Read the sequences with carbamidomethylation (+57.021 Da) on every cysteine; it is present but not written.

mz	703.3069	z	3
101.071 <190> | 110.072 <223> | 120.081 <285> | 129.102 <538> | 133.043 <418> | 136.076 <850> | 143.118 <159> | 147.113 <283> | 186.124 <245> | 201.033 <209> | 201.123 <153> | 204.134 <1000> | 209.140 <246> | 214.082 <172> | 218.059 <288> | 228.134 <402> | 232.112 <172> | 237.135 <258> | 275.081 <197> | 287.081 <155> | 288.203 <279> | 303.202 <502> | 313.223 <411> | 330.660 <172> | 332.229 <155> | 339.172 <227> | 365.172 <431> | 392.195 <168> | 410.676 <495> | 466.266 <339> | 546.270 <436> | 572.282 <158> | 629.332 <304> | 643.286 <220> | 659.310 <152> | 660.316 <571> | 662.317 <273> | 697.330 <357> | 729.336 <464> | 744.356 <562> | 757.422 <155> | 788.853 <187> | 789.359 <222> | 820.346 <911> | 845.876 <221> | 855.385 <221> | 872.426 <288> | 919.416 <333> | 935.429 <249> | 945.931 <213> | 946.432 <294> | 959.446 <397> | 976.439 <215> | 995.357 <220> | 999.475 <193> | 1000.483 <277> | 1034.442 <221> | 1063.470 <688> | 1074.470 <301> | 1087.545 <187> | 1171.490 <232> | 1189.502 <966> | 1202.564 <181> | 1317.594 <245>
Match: KGCSLNCVDDSQDYYVGK
Certainty: 99%
Other possibilities: none
Mods: only the fixed ones
Calculated monoisotopic mass: 2106.8987 Da
Precursor error: +0.1 ppm
Matched intensity: 57%
Backbone bonds with an ion: 13 of 17
Protein match: Prostate stem cell antigen (PSCA, O43653)
Residues the ladder does not order: K1-G2, C3-L5, S11-Q12
Interpreted peaks: [(101.071, "immonium Q"), (129.102, "y_1-H2O"), (133.043, "immonium C(cam)"), (136.076, "immonium Y"), (147.113, "y_1"), (186.124, "b_2"), (201.123, "int SL"), (204.134, "y_2"), (218.059, "int GC"), (228.134, "int LN"), (275.081, "int NC"), (303.202, "y_3"), (330.660, "b_6++"), (410.676, "b_7++"), (466.266, "y_4"), (546.270, "b_5"), (629.332, "y_5"), (643.286, "b_6-NH3"), (660.316, "b_6"), (744.356, "y_6"), (820.346, "b_7"), (855.385, "y_7-NH3"), (919.416, "b_8"), (959.446, "y_8"), (1034.442, "b_9"), (1074.470, "y_9"), (1171.490, "y_10-H2O"), (1189.502, "y_10")]

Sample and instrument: Sample organism: Homo sapiens. Sample details: material: FFPE prostate tissue; extract: whole cell protein extract; method: super-SILAC spike-in, SAX fractionation, Q Exactive. The experiment used HCD for fragmentation.